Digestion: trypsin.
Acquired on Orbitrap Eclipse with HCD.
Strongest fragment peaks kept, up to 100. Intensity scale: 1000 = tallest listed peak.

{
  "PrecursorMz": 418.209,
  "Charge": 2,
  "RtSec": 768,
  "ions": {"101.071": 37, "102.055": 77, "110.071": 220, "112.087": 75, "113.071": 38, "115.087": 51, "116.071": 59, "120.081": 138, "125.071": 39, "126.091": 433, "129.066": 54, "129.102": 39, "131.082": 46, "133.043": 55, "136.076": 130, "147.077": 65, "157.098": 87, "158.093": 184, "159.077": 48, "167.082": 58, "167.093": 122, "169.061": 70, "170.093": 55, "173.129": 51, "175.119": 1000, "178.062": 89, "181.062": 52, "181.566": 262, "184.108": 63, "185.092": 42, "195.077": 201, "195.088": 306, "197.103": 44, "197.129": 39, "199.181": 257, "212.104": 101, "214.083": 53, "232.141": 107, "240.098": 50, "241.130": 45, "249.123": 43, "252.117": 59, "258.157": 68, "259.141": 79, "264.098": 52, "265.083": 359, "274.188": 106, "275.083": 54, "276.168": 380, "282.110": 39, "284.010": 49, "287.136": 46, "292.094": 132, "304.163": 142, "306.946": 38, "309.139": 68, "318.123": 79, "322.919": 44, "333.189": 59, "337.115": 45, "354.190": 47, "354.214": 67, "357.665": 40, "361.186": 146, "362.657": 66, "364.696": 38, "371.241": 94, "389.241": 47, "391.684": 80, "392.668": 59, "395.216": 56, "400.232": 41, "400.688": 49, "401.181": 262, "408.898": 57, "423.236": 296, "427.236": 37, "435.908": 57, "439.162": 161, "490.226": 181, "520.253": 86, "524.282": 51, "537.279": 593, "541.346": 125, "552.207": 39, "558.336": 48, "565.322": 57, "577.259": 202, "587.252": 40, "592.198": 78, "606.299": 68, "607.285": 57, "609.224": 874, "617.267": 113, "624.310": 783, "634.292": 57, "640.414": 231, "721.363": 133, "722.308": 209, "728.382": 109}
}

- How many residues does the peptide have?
  Peptide length = 7 residues.

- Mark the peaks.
  y1 175.119
y2 276.168
y3 423.236
y4 537.279
y5 624.310
y6 721.363
y6++ 361.186
b2 212.104
y1-NH3 158.093
y2-H2O 258.157
y2-NH3 259.141
y4-NH3 520.253
y5-H2O 606.299
y5-NH3 607.285
b2-NH3 195.077
b3-NH3 282.110
a2 184.108
imm. R-NH3 112.087
imm. F 120.081

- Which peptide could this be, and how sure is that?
  NPSNFTR, firm, 99%

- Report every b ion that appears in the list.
  b2.